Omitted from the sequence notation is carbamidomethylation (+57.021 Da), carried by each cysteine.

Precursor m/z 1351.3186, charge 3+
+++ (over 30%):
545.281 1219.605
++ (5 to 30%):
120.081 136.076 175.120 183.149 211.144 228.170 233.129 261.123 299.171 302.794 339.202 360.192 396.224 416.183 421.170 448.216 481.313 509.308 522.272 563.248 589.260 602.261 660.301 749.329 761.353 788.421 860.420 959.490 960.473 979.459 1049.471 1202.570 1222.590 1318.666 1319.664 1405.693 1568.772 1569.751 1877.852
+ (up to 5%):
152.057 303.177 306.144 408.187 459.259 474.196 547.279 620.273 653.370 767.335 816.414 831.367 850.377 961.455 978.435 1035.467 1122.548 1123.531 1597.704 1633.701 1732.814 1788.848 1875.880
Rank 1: TGFDAAGFTQADTSNLAPLQGLSGYYSVPYVVTDGNAQR (confidence 99%)
Modifications: none | Precursor mass error: +2.6 ppm | Bonds covered: 20 of 38 | Protein match: Glucose-methanol-choline oxidoreductase N-terminal domain-containing protein (PROFUN_10592, A0A2P6ND13) | Measured neutral mass: 4050.934 Da
Annotation: 120.081 (F immonium); 136.076 (Y immonium); 175.120 (y1); 183.149 (int. PL-CO); 211.144 (int. PL); 233.129 (int. PY-CO); 261.123 (int. PY); 299.171 (int. NLA); 303.177 (y2); 306.144 (b3); 339.202 (int. PLQ); 360.192 (int. VPY); 396.224 (int. NLAP); 421.170 (b4); 448.216 (int. FTQA); 459.259 (int. VPYV); 474.196 (b5-H2O); 509.308 (int. PLQGL); 545.281 (y5); 563.248 (b6); 602.261 (b7-H2O); 620.273 (b7); 660.301 (y6); 749.329 (b8-H2O); 761.353 (y7); 767.335 (b8); 850.377 (b9-H2O); 860.420 (y8); 959.490 (y9); 978.435 (b10-H2O); 1049.471 (b11-H2O); 1122.548 (y10); 1202.570 (y11-NH3); 1219.605 (y11); 1318.666 (y12); 1319.664 (y12 iso1); 1405.693 (y13); 1568.772 (y14); 1597.704 (b16); 1788.848 (y16); 1875.880 (y17)

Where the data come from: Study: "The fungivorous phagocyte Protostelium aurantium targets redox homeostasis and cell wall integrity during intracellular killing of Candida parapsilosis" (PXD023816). Species in the dataset: Lodderomyces parapsilosis and Planoprotostelium fungivorum. The study examines how the fungivorous amoeba Protostelium aurantium kills the pathogenic yeast Candida parapsilosis. Intracellular vesicles (cytoplasmic granules) of amoebae fed on C. parapsilosis were isolated, acid-extracted and analysed by proteomics to identify fungolytic vesicular proteins. Amoebae sonicated; granule-enriched pellet extracted with 2% acetic acid, concentrated (10 kDa filter), reduced, alkylated, precipitated, trypsin/LysC digested; nano-LC (Acclaim PepMap C18, 50 cm) on Q Exactive HF, positive mode, data-dependent Top15 HCD. Recorded for this sample: material: amoeba trophozoite cytoplasmic granules; medium: 2 mM phosphate buffer with Candida parapsilosis as food; extract: 2% acetic acid extract of membrane pellet, 10 kDa concentrated. Peptides were produced with trypsin as the protease. These spectra were measured on Q Exactive HF.